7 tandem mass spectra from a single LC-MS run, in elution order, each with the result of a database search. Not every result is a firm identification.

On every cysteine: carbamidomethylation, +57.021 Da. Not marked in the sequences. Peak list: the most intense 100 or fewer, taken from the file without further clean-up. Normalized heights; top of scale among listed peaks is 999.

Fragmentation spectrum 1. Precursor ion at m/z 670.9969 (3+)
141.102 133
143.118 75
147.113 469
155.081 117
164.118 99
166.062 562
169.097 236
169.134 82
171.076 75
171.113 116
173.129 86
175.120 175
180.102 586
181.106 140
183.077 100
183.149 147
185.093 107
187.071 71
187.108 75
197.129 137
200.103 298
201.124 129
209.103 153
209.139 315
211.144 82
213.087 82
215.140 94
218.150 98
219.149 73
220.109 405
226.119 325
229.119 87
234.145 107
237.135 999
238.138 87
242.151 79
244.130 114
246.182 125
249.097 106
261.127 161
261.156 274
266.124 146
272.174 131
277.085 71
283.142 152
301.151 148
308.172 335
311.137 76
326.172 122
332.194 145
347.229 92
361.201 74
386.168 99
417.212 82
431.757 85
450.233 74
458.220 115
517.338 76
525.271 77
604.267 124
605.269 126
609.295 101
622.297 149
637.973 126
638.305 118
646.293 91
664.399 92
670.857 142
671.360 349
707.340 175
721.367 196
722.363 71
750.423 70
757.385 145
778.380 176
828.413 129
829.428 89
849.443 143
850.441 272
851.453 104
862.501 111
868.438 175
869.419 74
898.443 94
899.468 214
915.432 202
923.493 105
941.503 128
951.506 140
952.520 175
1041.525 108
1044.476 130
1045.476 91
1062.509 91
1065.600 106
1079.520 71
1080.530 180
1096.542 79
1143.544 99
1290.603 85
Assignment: unidentified
Neutral mass: 2009.969 Da

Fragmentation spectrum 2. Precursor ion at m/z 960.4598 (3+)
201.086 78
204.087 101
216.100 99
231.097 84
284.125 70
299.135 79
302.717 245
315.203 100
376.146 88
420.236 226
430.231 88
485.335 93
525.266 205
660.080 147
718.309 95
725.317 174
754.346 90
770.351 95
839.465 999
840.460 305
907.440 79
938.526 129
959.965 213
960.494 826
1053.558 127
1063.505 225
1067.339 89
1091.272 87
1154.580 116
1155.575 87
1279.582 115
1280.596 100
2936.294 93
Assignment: TEELHDPLQSESSAAETDVPPTTQPAK selected as M+1
Posterior probability: 90%
Next best: none found
Matched intensity: 45% | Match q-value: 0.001 | Protein match: PH domain-containing protein (C26B9.1, Q18202) | Position in protein: 51-77 | Species: Caenorhabditis elegans | Neutral mass: 2878.358 Da (M+1 peak)
Fragment matches:
839.47 → y8
420.24 → y8^2
1063.51 → b9
525.27 → int. PPTTQ
725.32 → b6
938.53 → y9
1053.56 → y10
1279.58 → b11
1280.60 → b11 M+1
315.20 → y3
231.10 → b2
201.09 → int. AE

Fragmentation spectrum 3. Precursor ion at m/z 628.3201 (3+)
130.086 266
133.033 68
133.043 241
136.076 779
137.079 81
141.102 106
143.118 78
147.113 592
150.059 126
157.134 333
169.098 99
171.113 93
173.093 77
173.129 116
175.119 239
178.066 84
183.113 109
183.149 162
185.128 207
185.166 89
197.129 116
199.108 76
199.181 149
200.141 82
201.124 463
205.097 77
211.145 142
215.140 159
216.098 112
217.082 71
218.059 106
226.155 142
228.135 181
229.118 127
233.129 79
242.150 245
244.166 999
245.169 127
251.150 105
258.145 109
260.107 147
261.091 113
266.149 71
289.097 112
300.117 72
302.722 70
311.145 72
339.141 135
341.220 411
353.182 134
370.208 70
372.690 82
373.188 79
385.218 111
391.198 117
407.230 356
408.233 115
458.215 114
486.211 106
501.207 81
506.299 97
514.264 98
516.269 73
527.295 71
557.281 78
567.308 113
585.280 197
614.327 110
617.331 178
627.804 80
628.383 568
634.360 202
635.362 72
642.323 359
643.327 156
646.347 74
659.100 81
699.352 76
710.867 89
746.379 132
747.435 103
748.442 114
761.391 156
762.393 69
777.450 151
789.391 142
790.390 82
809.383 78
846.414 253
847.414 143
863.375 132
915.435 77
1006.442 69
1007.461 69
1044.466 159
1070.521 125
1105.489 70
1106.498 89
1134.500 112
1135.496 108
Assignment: DIREQFGCQIQVYPK selected as M+2
Posterior probability: 99%
Next best: none found
Matched intensity: 50% | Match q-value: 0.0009 | Protein match: K Homology domain-containing protein (nova-1, A0A4V0ILI5) | Position in protein: 162-176 | Species: Caenorhabditis elegans | Neutral mass: 1881.938 Da (M+2 peak)
Fragment matches:
244.17 → y2
136.08 → immonium Y
147.11 → y1
201.12 → a2
341.22 → int. IQV
642.32 → b5
407.23 → y3
130.09 → y1-NH3
846.41 → b7
133.04 → immonium C(cam)
634.36 → y5
617.33 → y5-NH3
761.39 → a6
643.33 → b5 M+1
847.41 → b7 M+1
789.39 → b6
226.16 → y2-H2O
229.12 → b2
245.17 → y2 M+1
391.20 → int. QVY
408.23 → y3 M+1
748.44 → y6 M+1
1134.50 → b9
385.22 → b3
614.33 → a5
1135.50 → b9 M+1
747.44 → y6
514.26 → b4
506.30 → y4
790.39 → b6 M+1
137.08 → immonium Y M+1
635.36 → y5 M+1
527.30 → int. IREQ
370.21 → int. QIQ
762.39 → a6 M+1
1006.44 → b8

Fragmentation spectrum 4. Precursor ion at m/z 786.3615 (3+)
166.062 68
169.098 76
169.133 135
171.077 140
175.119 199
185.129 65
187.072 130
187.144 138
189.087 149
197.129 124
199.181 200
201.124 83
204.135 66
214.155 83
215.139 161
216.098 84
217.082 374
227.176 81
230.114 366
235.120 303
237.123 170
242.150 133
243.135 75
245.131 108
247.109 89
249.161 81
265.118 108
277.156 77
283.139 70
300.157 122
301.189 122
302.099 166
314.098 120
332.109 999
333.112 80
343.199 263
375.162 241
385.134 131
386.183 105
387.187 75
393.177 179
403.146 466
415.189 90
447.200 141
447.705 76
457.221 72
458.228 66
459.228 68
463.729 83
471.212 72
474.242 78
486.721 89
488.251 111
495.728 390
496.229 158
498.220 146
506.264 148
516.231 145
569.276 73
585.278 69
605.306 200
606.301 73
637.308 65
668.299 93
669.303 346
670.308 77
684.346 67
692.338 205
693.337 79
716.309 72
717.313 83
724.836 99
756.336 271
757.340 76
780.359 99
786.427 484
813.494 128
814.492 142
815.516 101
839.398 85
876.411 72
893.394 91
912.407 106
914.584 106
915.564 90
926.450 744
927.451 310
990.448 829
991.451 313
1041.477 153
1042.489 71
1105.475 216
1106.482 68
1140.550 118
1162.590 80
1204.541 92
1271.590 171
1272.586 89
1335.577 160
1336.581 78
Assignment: TDDALYTQIMVDPHSPSM[Oxidation]YR selected as M+1
Posterior probability: 90%
Next best: TDDALYTQIMVDPHSP[Oxidation]SMYR selected as M+1 (10%)
Positional isomers that this scan does not fully resolve.
Matched intensity: 73% | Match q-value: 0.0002 | Protein match: Peptidase_M13_N domain-containing protein (nep-17, O45569) | Position in protein: 1532-1551 | Species: Caenorhabditis elegans | Neutral mass: 2356.063 Da (M+1 peak)
Fragment matches, taking the likeliest candidate:
332.11 → b3
990.45 → y8
926.45 → y8-CH4SO
403.15 → b4
495.73 → y8^2
217.08 → b2
230.11 → int. TQ
669.30 → y5
991.45 → y8 M+1
927.45 → y8-CH4SO M+1
235.12 → int. PH
756.34 → y6
343.20 → int. TQI
1105.48 → y9
692.34 → y6-CH4SO
605.31 → y5-CH4SO
175.12 → y1
393.18 → int. YTQ
1271.59 → y11-CH4SO
237.12 → int. YT-CO
302.10 → int. DDA
1335.58 → y11
496.23 → y8^2 M+1
1041.48 → y9-CH4SO
189.09 → a2
506.26 → int. LYTQ
498.22 → b5-H2O
516.23 → b5
447.20 → y7^2
242.15 → int. QI
385.13 → b4-H2O
187.07 → int. DA
300.16 → int. DAL
314.10 → b3-H2O
1140.55 → y10-CH4SO
265.12 → int. YT
245.13 → int. IM
912.41 → y15-NH3^2
724.84 → y12^2
668.30 → y11^2
1204.54 → y10
893.39 → y7
1272.59 → y11-CH4SO M+1
486.72 → y8-H2O^2
247.11 → int. YT-H2O
839.40 → y14^2
214.16 → int. QI-CO
463.73 → y8-CH4SO^2
249.16 → int. LY-CO
333.11 → b3 M+1
693.34 → y6-CH4SO M+1
1336.58 → y11 M+1
474.24 → int. TQIM
277.16 → int. LY
670.31 → y5 M+1
447.71 → y7^2 M+1
757.34 → y6 M+1
1042.49 → y9-CH4SO M+1
1106.48 → y9 M+1
459.23 → int. IMVD
185.13 → int. AL

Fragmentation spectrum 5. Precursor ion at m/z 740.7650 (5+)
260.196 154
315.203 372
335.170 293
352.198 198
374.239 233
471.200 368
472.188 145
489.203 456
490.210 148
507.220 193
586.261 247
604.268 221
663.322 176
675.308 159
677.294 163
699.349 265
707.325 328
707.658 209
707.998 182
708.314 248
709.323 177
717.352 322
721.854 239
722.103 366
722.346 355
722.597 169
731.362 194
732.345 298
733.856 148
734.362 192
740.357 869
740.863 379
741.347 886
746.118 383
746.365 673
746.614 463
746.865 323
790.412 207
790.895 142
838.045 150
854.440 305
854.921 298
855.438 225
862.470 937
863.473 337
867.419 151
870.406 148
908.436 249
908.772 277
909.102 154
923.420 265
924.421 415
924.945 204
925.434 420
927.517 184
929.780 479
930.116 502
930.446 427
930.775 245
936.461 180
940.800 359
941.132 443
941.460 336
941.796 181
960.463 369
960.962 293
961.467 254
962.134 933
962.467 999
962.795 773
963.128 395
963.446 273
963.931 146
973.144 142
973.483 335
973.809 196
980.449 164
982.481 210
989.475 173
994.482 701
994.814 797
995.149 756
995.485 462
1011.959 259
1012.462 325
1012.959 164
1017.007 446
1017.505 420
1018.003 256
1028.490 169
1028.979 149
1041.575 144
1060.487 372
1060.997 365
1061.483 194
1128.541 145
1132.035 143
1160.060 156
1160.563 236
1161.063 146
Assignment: TGGFGSPLPPPSFHGPSDLM[Oxidation]AHRPTYDPYLDNLK selected as M+2
Posterior probability: 95%
Next best: none found
Matched intensity: 46% | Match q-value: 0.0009 | Protein match: SHSP domain-containing protein (hsp-25, Q17849) | Position in protein: 93-126 | Species: Caenorhabditis elegans | Neutral mass: 3698.789 Da (M+2 peak)
Fragment matches:
962.47 → y25^3 M+1
862.47 → y7
962.13 → y25^3
740.36 → precursor^5
994.81 → y26^3 M+1
962.80 → y25^3 M+2
995.15 → y26^3 M+2
994.48 → y26^3
930.12 → y24^3 M+1
929.78 → y24^3
995.49 → y26^3 M+3
489.20 → b6-H2O
930.45 → y24^3 M+2
925.43 → y15^2
963.13 → y25^3 M+3
960.46 → y8-NH3
722.35 → y18^3
863.47 → y7 M+1
973.48 → y16-NH3^2
717.35 → b8
699.35 → b8-H2O
961.47 → y8-NH3 M+1
586.26 → b7-H2O
930.78 → y24^3 M+3
1160.56 → y20^2 M+1
374.24 → y3
604.27 → b7
924.95 → b19^2
507.22 → b6
663.32 → int. PPPSFH
1160.06 → y20^2
260.20 → y2
490.21 → b6-H2O M+1
1161.06 → y20^2 M+2

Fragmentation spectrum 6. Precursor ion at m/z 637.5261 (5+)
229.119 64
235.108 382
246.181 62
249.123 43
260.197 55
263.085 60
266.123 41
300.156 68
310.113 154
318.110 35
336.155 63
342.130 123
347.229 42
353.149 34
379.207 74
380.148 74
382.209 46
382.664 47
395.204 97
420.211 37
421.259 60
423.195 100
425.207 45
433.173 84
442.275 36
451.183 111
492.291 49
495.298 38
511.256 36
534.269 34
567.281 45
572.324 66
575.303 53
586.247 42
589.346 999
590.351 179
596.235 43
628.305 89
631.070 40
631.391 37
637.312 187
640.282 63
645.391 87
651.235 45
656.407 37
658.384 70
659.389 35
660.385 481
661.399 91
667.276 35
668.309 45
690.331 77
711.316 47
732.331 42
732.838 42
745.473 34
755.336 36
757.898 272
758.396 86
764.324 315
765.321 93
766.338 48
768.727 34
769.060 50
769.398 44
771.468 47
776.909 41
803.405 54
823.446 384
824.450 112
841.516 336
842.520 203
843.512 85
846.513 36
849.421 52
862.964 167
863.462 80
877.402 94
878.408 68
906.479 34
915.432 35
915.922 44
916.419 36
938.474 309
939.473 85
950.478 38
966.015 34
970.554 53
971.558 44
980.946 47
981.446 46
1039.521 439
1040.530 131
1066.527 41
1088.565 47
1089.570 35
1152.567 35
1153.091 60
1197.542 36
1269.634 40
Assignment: LDGHPEDIPNYGAHIAIEMHEPVGQLSIK selected as M+3
Posterior probability: 90%
Next best: none found
Matched intensity: 18% | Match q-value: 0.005 | Protein match: ACid Phosphatase family (acp-5, Q19390) | Position in protein: 284-312 | Species: Caenorhabditis elegans | Neutral mass: 3182.594 Da (M+3 peak)
Fragment matches:
841.52 → y8
764.32 → b7
842.52 → y8 M+1
423.20 → b4
395.20 → a4
877.40 → b8
765.32 → b7 M+1
645.39 → y6
878.41 → b8 M+1
229.12 → b2
421.26 → y8^2
260.20 → y2
970.55 → y9
382.66 → b7^2
971.56 → y9 M+1
347.23 → y3

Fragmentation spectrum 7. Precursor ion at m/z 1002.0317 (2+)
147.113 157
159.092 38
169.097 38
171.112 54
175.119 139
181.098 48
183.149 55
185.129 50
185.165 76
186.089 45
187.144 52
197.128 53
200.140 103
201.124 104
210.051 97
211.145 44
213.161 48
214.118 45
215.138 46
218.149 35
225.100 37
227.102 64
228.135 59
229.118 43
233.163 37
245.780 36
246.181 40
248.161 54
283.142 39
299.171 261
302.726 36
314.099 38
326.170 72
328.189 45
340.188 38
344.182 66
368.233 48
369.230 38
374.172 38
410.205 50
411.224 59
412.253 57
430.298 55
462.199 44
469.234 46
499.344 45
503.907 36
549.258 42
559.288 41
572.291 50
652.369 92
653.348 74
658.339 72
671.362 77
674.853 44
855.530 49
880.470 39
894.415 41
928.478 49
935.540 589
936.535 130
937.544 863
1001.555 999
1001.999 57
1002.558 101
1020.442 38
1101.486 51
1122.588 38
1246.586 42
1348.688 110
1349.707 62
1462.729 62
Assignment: LANIQNPELEIDGIAYTK selected as M+1
Posterior probability: 99%
Next best: none found
Matched intensity: 15% | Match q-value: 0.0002 | Protein match: N(6)-L-threonylcarbamoyladenine synthase (CELE_Y71H2AM.1, Q9BL28) | Position in protein: 63-80 | Species: Caenorhabditis elegans | Neutral mass: 2002.049 Da (M+1 peak)
Fragment matches:
299.17 → b3
147.11 → y1
1348.69 → y12
652.37 → y6
1462.73 → y13
411.22 → y3
412.25 → b4
248.16 → y2
185.13 → b2
674.85 → y12^2
880.47 → y8
1122.59 → b10

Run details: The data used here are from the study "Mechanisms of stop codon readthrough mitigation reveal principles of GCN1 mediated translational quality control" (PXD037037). The study covers Caenorhabditis elegans and Homo sapiens. The peptides come from proteins digested with trypsin. Instrument = Q Exactive HF; fragmentation = HCD.